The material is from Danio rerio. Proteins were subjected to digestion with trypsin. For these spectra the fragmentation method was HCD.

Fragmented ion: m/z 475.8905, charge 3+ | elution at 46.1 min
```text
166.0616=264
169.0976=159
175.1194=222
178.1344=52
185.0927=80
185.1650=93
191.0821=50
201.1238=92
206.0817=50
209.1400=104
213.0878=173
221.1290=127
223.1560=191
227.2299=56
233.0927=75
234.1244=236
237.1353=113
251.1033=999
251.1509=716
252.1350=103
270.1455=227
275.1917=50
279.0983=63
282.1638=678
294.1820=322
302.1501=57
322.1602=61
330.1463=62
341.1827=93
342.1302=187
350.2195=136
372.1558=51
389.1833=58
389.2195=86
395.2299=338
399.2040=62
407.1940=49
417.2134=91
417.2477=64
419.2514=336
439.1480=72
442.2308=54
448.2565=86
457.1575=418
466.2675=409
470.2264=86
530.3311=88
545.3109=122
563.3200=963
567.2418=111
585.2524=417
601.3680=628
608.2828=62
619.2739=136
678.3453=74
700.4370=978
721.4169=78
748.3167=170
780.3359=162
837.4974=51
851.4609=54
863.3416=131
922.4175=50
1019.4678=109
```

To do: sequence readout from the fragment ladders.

With a charge of 3+, the precursor at m/z 475.8905 amounts to 1424.650 Da as a neutral molecule.

The y ions, taken from the C-terminus, build up from water plus a proton (19.018):
y2 294.1820: +275.1642 = a gap consistent with F + K
y3 395.2299: +101.0479 = T
y4 466.2675: +71.0376 = A
y5 563.3200: +97.0525 = P
y6 678.3453: +115.0253 = D
y8 922.4175: +244.0722 = a gap consistent with D + E, or M(+15.99) + P
y9 1019.4678: +97.0503 = P
Between the last y ion and the whole peptide (MH+): 406.19 = residues not identified by this step

From the N-terminus, the b series, with one proton (1.007) as its origin:
b2 279.0983: +278.0910 = a gap consistent with D + Y, or F + M, or M + M(+15.99)
b3 407.1940: +128.0957 = K
b5 619.2739: +212.0799 = a gap consistent with D + P
b6 748.3167: +129.0428 = E
b7 863.3416: +115.0249 = D

Given the precursor mass, the b ion at 619.2739 and the y ion at 922.4175 break bonds that are 115.03 apart: D

What the steps support is <gap 278.0910>KPDEDPAT<gap 275.1642>; they leave the rest open.

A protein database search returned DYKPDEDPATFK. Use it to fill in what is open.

DY weighs 278.090, for the gap of 278.0910.
FK weighs 275.163, for the gap of 275.1642.
Whole peptide: calculated 1424.646 Da, measured 1424.650.

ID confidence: 99%
Assignments: a2 251.10, int PAT-H2O 252.14, int PAT 270.15, b2 279.10, y5²⁺ 282.16, y2 294.18, int KPD 341.18, int PDE 342.13, b3-H2O 389.18, int YKP 389.22, y3 395.23, b3 407.19, int PATF 417.21, y4-H2O 448.26, int PDED 457.16, y4 466.27, int KPDE 470.23, y5-H2O 545.31, y5 563.32, b5 619.27, y6 678.35, b6 748.32, b7 863.34, y8 922.42, y9 1019.47